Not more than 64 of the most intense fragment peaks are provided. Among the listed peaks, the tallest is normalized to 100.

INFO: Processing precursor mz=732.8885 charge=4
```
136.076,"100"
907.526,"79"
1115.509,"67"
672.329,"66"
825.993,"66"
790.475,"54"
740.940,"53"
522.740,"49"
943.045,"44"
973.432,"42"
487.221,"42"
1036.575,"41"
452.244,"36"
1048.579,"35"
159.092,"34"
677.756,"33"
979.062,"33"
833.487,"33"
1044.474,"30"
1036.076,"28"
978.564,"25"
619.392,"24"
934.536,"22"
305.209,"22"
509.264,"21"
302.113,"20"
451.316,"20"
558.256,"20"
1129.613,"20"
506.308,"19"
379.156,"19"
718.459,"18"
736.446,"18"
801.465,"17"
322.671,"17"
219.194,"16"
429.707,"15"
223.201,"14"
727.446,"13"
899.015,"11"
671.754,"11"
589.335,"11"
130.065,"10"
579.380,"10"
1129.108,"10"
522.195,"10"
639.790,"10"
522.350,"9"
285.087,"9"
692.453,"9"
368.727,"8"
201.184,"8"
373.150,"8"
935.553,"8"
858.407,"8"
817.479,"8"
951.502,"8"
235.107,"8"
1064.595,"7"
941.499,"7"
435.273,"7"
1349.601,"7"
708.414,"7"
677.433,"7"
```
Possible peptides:
1. (+304.21)-M(+15.99)GYWDAAYAVK(+304.21)NTDVLALFR | 99%
Modifications: an iTRAQ 8-plex tag on the N-terminus, oxidation on M1 and an iTRAQ 8-plex tag on K11 | Formula: C121[13C]14H206N32[15N]2O36S | Mass error: -7.4 ppm | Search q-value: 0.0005 | Measured neutral mass: 2927.525 Da | Residues whose order the peaks leave open: L18-R20
Peak identities:
```
136.076,"100" <imm(Y)>
907.526,"79" <y13++>
1115.509,"67" <b7>
672.329,"66" <b3>
825.993,"66" <y12++>
790.475,"54" <y11++>
740.940,"53" <y10++>
522.740,"49" <none>
943.045,"44" <y14++>
973.432,"42" <b5>
487.221,"42" <none>
1036.575,"41" <y16++ isotope>
452.244,"36" <b1>
1048.579,"35" <y9>
159.092,"34" <imm(W)>
677.756,"33" <none>
979.062,"33" <y15++ isotope>
833.487,"33" <y7>
1044.474,"30" <b6>
1036.076,"28" <y16++>
978.564,"25" <y15++>
619.392,"24" <y5>
934.536,"22" <y8>
305.209,"22" <tag ion>
509.264,"21" <b2>
302.113,"20" <int. WD>
451.316,"20" <none>
558.256,"20" <none>
1129.613,"20" <y17++ isotope>
506.308,"19" <y4>
379.156,"19" <none>
718.459,"18" <y6>
736.446,"18" <none>
801.465,"17" <none>
322.671,"17" <none>
219.194,"16" <none>
429.707,"15" <none>
223.201,"14" <none>
727.446,"13" <none>
899.015,"11" <y13-NH3++>
671.754,"11" <none>
589.335,"11" <none>
130.065,"10" <none>
579.380,"10" <none>
1129.108,"10" <y17++>
522.195,"10" <int. GYWD>
639.790,"10" <none>
522.350,"9" <none>
285.087,"9" <none>
692.453,"9" <none>
368.727,"8" <none>
201.184,"8" <none>
373.150,"8" <int. WDA>
935.553,"8" <none>
858.407,"8" <b4>
817.479,"8" <y12-NH3++>
951.502,"8" <none>
235.107,"8" <int. AY>
1064.595,"7" <none>
941.499,"7" <none>
435.273,"7" <y3>
1349.601,"7" <b9>
708.414,"7" <none>
677.433,"7" <none>
```

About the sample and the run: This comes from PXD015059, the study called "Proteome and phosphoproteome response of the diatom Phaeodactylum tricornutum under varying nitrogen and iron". This one is from Phaeodactylum tricornutum. Recorded for this sample: material: cells. For digestion, trypsin was used. The measurements were made on LTQ Orbitrap Velos.